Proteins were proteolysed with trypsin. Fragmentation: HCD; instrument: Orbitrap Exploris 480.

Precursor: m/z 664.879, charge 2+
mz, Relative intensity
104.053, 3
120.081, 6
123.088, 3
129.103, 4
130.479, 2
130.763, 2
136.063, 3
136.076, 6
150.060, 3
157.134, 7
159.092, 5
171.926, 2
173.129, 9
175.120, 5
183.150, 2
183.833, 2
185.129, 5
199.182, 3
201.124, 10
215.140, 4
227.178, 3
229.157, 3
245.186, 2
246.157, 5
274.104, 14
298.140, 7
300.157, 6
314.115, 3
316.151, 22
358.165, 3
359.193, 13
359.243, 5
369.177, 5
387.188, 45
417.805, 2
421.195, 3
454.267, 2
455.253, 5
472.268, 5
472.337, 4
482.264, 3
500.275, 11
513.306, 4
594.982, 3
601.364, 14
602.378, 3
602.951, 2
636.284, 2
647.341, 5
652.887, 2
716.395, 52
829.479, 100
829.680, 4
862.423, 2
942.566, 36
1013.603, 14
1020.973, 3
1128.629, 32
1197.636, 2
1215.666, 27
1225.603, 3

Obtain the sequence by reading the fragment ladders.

For the precursor at m/z 664.879 in charge state 2+, the neutral mass is 1327.743 Da.

Here is the y series, read from the C-terminus and starting from water plus a proton (19.018):
y1 175.120: +156.102 = R
y2 246.157: +71.037 = A
y3 359.243: +113.086 = L/I
y5 601.364: +242.121 = tentatively E + L/I, or K + N, or N + Q, order unknown
y6 716.395: +115.031 = D
y7 829.479: +113.084 = L/I
y8 942.566: +113.087 = L/I
y9 1013.603: +71.037 = A
y10 1128.629: +115.026 = D
y11 1215.666: +87.037 = S
Step from the last y ion to MH+: 113.08 = L/I

The b series is read from the N-terminus and starts from a proton (1.007):
b2 201.124: +200.117 = tentatively L/I + S, or T + V, order unknown
b3 316.151: +115.027 = D
b4 387.188: +71.037 = A
b5 500.275: +113.087 = L/I

The steps fix LSDALLD[242.121 Da]LAR, where a mass stands for residues that they leave open. Any L could be I.

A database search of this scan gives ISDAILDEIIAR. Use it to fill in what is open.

EI accounts for the 242.121 gap (calc. 242.127).
Peptide mass: 1327.735 Da (calculated).

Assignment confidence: 0.99
Labelled peaks: 157.134: int AI-CO, 173.129: a2, 175.120: y1, 185.129: int AI, 199.182: int IL-CO, 201.124: b2, 227.178: int IL, 246.157: y2, 274.104: int SDA, 298.140: b3-H2O, 300.157: int DAI, 316.151: b3, 358.165: int LDE, 359.193: a4, 359.243: y3, 369.177: b4-H2O, 387.188: b4, 482.264: b5-H2O, 500.275: b5, 601.364: y5, 716.395: y6, 829.479: y7, 942.566: y8, 1013.603: y9, 1128.629: y10, 1215.666: y11